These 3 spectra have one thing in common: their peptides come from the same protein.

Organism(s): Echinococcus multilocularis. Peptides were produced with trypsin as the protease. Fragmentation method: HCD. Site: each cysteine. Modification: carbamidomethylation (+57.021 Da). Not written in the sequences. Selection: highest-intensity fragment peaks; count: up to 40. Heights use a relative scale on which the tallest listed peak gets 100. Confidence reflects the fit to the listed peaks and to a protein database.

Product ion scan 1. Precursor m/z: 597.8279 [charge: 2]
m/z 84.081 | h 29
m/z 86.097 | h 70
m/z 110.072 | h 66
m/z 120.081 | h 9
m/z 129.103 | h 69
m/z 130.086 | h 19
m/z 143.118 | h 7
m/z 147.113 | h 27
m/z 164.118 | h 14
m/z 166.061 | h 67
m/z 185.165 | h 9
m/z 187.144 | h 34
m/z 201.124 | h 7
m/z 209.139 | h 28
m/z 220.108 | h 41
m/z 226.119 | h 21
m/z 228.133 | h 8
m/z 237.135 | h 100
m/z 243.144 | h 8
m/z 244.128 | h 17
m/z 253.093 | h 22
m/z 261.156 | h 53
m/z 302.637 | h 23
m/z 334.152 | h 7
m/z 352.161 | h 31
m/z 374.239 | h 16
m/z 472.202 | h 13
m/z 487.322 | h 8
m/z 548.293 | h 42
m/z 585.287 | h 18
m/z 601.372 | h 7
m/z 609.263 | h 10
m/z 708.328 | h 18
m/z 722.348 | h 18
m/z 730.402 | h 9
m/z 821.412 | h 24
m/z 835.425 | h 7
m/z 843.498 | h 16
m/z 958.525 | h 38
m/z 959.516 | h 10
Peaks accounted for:
immonium K-NH3: 84.081
immonium L/I: 86.097
immonium H: 110.072
y_1-H2O: 129.103
y_1-NH3: 130.086
y_1: 147.113
a_2: 209.139
NL internal: 228.133
b_2: 237.135
y_2-H2O: 243.144
y_2-NH3: 244.128
HD internal: 253.093
y_2: 261.156
b_3-H2O: 334.152
b_3: 352.161
y_3: 374.239
DLEN internal: 472.202
y_4: 487.322
y_9²⁺: 548.293
y_5: 601.372
b_6: 708.328
y_6: 730.402
b_7: 821.412
y_7: 843.498
y_8: 958.525
Ranked matches: {"VHDLENLLNK": 0.99}

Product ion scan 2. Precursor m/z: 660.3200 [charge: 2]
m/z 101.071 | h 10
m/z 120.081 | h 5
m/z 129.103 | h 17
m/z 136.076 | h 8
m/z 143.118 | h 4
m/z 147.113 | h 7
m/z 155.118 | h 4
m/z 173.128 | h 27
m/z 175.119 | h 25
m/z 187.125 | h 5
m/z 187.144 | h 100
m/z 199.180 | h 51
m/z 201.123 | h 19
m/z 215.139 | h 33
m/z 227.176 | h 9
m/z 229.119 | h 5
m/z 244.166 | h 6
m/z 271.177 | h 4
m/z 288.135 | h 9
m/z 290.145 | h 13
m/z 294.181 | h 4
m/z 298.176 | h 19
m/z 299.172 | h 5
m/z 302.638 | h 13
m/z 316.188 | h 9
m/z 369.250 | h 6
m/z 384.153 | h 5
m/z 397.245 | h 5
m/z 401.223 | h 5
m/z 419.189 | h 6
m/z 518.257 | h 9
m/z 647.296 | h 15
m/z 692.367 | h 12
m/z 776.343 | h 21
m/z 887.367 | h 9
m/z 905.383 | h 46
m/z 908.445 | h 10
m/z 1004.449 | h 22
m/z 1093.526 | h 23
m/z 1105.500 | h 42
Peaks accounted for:
TV-CO internal: 173.128
y_1: 175.119
a_2: 187.144
TV internal: 201.123
b_2: 215.139
VE internal: 229.119
y_2: 290.145
b_3-H2O: 298.176
b_3: 316.188
b_4-H2O: 397.245
y_3: 419.189
y_4: 518.257
y_5: 647.296
y_6: 776.343
y_7-H2O: 887.367
y_7: 905.383
y_8: 1004.449
y_9: 1105.500
Ranked matches: {"TLTVEEEVEDR": 0.99}

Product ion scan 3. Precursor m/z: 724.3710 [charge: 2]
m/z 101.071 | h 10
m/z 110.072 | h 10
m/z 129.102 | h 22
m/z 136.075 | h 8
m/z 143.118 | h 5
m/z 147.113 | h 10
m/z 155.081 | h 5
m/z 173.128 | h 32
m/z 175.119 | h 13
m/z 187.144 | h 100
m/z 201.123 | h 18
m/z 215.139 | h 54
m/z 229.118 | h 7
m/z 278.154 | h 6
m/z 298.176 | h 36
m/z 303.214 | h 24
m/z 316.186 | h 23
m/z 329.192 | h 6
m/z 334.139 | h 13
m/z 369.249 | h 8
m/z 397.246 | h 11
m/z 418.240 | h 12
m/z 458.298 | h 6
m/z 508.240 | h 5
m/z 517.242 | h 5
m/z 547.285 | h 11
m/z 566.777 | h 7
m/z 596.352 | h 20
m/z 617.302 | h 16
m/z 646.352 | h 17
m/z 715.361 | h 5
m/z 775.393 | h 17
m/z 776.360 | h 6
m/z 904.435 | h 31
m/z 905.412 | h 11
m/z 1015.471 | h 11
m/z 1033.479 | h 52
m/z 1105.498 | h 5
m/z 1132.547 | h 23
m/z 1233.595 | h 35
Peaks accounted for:
y_1-H2O: 129.102
y_1: 147.113
TV-CO internal: 173.128
a_2: 187.144
TV internal: 201.123
b_2: 215.139
VE internal: 229.118
b_3-H2O: 298.176
y_2: 303.214
b_3: 316.186
b_4-H2O: 397.246
y_3: 418.240
y_8-H2O²⁺: 508.240
y_8²⁺: 517.242
y_4: 547.285
y_9²⁺: 566.777
y_10²⁺: 617.302
y_5: 646.352
parent-H2O²⁺: 715.361
y_6: 775.393
y_7: 904.435
y_8-H2O: 1015.471
y_8: 1033.479
y_9: 1132.547
y_10: 1233.595
Ranked matches: {"TLTVEEEVEDRK": 0.99}

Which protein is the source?
Lamin (EmuJ_000973400, A0A068YFE8).

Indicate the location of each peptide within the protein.
TLTVEEEVEDR (272-282), TLTVEEEVEDRK (272-283), VHDLENLLNK (370-379).

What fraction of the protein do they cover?
Coverage: 22 of 659 residues, 3%.